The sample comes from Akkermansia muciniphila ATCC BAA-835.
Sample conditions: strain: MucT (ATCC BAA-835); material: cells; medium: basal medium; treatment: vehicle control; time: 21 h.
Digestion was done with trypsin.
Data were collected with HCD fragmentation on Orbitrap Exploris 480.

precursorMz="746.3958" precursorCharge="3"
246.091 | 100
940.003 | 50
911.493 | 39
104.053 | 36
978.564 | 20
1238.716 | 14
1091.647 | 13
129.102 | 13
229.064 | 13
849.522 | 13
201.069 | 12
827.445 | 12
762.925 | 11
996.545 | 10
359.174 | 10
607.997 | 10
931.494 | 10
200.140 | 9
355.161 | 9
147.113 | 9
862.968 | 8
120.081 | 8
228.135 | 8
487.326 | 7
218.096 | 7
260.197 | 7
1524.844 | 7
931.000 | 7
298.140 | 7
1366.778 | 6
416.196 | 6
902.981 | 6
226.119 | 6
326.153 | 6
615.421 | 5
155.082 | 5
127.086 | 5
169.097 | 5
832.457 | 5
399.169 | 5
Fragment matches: y1 +K 147.113, y2 +I 260.197, y4 +NL 487.326, y5 +K 615.421, y7 +SF 849.522, y8 +E 978.564, y9 +I 1091.647, y10 +F 1238.716, y11 +Q 1366.778, y13 +GT 1524.844, y13^2 762.925, y14^2 +E 827.445, y15^2 +A 862.968, y16^2 +P 911.493, y17^2 +G 940.003, y18^2 +I 996.545, b2 +MN 246.091, b3 +I 359.174, b4 +G 416.196, y1-18 129.102, y16-17^2 902.981, y17-18^2 931.000, y17-17^2 931.494, b2-17 229.064, b4-17 399.169, a2 218.096, internal-GP-28 127.086, internal-GP 155.082, internal-PA 169.097, internal-NI-28 200.140, internal-GPA 226.119, internal-NI 228.135, internal-PAE 298.140, internal-GPAE 355.161, M immonium 104.053, F immonium 120.081
Putative IDs: {"MNIGPAEGTQFIESFKNLIK": 0.99}
PTMs: none | Chemical formula: C101H161N25O30S | Backbone bonds with an ion: 15 of 19 | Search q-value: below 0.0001 | Protein: Triosephosphate isomerase (tpiA, B2UP29) | Protein's organism: Akkermansia muciniphila | Precursor neutral mass: 2236.166 Da